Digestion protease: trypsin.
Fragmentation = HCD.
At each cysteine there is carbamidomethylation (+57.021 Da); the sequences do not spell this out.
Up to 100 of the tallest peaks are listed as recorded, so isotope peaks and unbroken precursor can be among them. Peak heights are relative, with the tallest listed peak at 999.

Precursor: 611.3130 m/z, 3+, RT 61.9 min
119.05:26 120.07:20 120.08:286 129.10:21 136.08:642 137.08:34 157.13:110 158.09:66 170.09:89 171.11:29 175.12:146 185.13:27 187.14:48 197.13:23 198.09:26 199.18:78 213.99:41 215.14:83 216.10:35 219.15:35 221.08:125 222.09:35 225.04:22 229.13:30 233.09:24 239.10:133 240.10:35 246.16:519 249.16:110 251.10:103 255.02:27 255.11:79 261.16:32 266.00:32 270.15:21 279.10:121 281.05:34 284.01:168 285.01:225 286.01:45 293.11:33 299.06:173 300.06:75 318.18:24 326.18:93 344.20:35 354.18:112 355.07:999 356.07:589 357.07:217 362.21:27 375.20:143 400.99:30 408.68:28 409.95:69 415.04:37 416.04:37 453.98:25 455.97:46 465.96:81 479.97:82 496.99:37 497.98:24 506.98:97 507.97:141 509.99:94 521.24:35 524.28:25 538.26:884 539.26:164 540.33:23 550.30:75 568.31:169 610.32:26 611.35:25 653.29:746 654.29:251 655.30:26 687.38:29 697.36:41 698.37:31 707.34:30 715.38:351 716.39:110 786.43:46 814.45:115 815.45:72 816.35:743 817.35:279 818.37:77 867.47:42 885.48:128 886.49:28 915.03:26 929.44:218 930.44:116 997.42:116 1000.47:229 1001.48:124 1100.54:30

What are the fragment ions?
* 175.12 = y(1) +R
* 246.16 = y(2) +A
* 375.20 = y(3) +E
* 538.26 = y(4) +Y
* 653.29 = y(5) +D
* 816.35 = y(6) +Y
* 408.68 = y(6)^2
* 929.44 = y(7) +L
* 1000.47 = y(8) +A
* 216.10 = b(3) +GGT
* 158.09 = y(1)-NH3
* 229.13 = y(2)-NH3
* 521.24 = y(4)-NH3
* 198.09 = b(3)-H2O
* 255.11 = b(4)-H2O
* 354.18 = b(5)-H2O
* 568.31 = b(7)-H2O
* 715.38 = b(8)-H2O
* 814.45 = b(9)-H2O
* 885.48 = b(10)-H2O
* 157.13 = int. AL-CO
* 171.11 = int. VA
* 185.13 = int. AL
* 187.14 = int. TL-CO
* 197.13 = int. TL-H2O
* 215.14 = int. TL
* 251.10 = int. YD-CO
* 261.16 = int. LF
* 279.10 = int. YD
* 293.11 = int. YE
* 318.18 = int. FVA
* 344.20 = int. TLF-H2O
* 362.21 = int. TLF
* 120.08 = imm. F
* 136.08 = imm. Y
* 137.08 = imm. Y iso1
* 539.26 = y(4) iso1
* 654.29 = y(5) iso1
* 655.30 = y(5) iso2
* 716.39 = b(8)-H2O iso1
* 815.45 = b(9)-H2O iso1
* 817.35 = y(6) iso1
* 886.49 = b(10)-H2O iso1
* 930.44 = y(7) iso1

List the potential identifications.
#1 GGTGVTLFVALYDYEAR (confident, 99%)

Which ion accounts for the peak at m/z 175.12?
m/z 175.12: y(1), the last residue (R), charge 1+.

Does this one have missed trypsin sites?
No, none.